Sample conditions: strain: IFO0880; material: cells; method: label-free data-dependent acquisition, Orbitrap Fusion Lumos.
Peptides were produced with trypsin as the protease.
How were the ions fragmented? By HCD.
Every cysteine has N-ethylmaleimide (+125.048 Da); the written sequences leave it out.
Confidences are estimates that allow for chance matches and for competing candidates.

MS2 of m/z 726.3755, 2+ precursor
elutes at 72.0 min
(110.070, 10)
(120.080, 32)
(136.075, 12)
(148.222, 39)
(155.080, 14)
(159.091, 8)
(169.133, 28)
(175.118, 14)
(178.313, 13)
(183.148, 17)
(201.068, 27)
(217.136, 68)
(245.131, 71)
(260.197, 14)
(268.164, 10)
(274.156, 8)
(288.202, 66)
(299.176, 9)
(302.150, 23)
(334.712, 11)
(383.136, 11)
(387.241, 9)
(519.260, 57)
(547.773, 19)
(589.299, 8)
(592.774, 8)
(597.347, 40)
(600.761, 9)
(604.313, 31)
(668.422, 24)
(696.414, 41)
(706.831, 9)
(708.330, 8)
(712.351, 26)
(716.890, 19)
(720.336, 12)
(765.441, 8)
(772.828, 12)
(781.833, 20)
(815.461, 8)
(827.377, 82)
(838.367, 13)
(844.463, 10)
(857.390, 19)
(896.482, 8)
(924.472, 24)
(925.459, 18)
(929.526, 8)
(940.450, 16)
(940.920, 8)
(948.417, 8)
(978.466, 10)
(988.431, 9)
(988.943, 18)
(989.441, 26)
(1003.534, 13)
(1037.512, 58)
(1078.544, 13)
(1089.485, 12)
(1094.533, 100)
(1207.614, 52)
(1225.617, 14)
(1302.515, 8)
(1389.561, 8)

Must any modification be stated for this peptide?
None to report.

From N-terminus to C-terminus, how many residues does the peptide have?
Length: 13 residues.

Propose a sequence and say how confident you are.
LMLGPIDSSYDLK
Match probability: 0.99
Also possible: none found

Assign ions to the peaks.
m/z 136.075: immonium Y
m/z 155.080: int GP
m/z 217.136: a2
m/z 245.131: b2
m/z 260.197: y2
m/z 268.164: int LGP
m/z 302.150: int MLG
m/z 519.260: y9²⁺
m/z 547.773: y10²⁺
m/z 604.313: y11²⁺
m/z 712.351: y6
m/z 827.377: y7
m/z 1037.512: y9
m/z 1094.533: y10
m/z 1207.614: y11
Probable co-eluting peptide: IRVNNVCPGFIETDQTMHMDADLR/4 at m/z 725.84, with y1 175.118, y2 288.202, b5 597.347, b6 696.414, y6 720.336, y7 857.390, b7 924.472, y8 988.431, b9 1078.544, y9 1089.485, b10 1225.617